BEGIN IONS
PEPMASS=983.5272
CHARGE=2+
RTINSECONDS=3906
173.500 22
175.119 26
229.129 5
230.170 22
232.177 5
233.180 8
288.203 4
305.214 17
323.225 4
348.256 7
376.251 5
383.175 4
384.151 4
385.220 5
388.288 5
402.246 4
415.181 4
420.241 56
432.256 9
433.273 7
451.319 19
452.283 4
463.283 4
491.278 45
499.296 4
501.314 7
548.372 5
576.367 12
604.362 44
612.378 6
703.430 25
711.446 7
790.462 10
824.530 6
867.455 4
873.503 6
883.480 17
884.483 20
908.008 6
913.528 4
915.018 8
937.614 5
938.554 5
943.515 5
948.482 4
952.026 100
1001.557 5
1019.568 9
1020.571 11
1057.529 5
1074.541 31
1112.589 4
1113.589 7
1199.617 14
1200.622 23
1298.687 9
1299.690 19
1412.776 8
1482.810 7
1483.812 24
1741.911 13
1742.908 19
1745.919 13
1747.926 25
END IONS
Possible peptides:
1) [+304.2071]-DAIVSTQPAM[+15.9949]MVNLR - about even, 55%
2) [+304.2071]-DAIVSTQPAMM[+15.9949]VNLR - about even, 40%
From protein: C2CD2-like (C2cd2l, F7EUW3); Position in protein: 244-258; Protein's organism: Rattus norvegicus; Measured neutral mass: 1965.040 Da
Fragment assignments (first sequence): b1 = 420.241; b2 = 491.278; b3 = 604.362; y1 = 175.119; b4 = 703.430; y8-CH4SO = 883.480; tag ion = 305.214; y11-CH4SO = 1199.617; a3 = 576.367; b7 13C = 1020.571; b5 = 790.462; y12-CH4SO = 1298.687; b7 = 1019.568; y14-CH4SO = 1482.810; y4 = 501.314; b6-H2O = 873.503; y3-NH3 = 385.220; b7-H2O = 1001.557; y10-CH4SO = 1112.589; y3 = 402.246; y2 = 288.203; a2 = 463.283

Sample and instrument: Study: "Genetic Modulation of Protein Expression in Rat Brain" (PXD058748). The sample was taken from Rattus norvegicus. Digestion: trypsin. Instrument = Orbitrap Fusion; fragmentation = HCD.